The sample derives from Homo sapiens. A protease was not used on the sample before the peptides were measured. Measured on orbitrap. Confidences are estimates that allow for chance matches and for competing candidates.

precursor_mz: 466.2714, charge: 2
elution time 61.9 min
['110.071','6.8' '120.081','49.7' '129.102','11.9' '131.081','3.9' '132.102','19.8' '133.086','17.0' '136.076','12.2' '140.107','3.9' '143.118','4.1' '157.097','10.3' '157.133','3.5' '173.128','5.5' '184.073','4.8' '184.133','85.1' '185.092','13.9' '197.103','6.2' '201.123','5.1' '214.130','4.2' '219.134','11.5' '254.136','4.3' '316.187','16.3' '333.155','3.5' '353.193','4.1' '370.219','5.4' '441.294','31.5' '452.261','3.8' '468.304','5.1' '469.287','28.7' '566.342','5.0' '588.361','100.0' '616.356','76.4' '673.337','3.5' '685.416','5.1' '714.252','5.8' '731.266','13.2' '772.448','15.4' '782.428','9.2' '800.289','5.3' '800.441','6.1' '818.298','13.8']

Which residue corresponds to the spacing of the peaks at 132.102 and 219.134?
Observed 87.032, residue mass 87.032, matched to serine (S).

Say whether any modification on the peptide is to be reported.
None.

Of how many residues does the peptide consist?
Residues: 9.

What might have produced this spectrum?
GRVGVFPSL
ID confidence: almost certain, 99%

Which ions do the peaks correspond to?
588.361 a6+, 616.356 b6+, 120.081 F immonium, 441.294 a5+, 469.287 b5+, 132.102 y1+, 316.187 y3+, 772.448 a8+, 219.134 y2+, 782.428 b8-H2O+, 197.103 b2-NH3+, 800.441 b8+, 370.219 b4+, 201.123 y2-H2O+, 214.130 b2+, 353.193 b4-NH3+, 452.261 b5-NH3+

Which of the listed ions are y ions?
y1, y2 and y3.

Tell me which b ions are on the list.
b2, b4, b5, b6 and b8.